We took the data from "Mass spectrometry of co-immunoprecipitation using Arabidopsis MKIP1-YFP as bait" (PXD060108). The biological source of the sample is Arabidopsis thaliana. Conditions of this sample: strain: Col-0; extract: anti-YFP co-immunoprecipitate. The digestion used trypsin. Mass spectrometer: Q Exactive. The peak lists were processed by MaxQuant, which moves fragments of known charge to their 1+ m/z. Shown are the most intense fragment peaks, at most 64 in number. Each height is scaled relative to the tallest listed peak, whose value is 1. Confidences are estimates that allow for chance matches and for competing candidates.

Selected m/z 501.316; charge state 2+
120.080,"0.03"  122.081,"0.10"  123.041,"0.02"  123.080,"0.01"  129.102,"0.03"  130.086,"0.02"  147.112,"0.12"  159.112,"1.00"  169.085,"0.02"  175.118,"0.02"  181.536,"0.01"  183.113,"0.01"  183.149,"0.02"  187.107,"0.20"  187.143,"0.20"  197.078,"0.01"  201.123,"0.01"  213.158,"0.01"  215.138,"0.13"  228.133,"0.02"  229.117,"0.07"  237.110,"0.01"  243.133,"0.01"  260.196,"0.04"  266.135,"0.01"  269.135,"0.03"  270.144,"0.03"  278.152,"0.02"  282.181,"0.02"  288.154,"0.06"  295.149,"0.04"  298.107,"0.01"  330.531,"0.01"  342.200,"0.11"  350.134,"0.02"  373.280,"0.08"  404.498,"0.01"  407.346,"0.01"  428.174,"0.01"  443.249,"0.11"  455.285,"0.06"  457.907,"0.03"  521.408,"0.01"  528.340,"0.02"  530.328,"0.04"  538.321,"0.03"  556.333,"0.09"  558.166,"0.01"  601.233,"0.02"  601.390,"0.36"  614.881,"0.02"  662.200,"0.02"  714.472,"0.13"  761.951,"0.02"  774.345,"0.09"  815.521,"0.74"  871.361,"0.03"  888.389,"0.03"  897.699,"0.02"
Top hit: SVTIVELIK (prob. 99%)
Modifications: none | Intensity explained: 79% | Bond coverage: 6 of 8 | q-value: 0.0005 | Order not shown by the fragments: S1-V2, V5-E6
Peak identities: y1-H2O at 129.10; y1-NH3 at 130.09; y1 at 147.11; a2 at 159.11; internal VT-H2O at 183.11; b2 at 187.11; internal TI-CO at 187.14; internal VT at 201.12; internal IV at 213.16; internal TI at 215.14; internal VE at 229.12; internal EL at 243.13; y2 at 260.20; b3-H2O at 270.14; b3 at 288.15; internal IVE at 342.20; y3 at 373.28; internal TIVE at 443.25; internal IVEL at 455.29; y5 at 601.39; y6 at 714.47; y7 at 815.52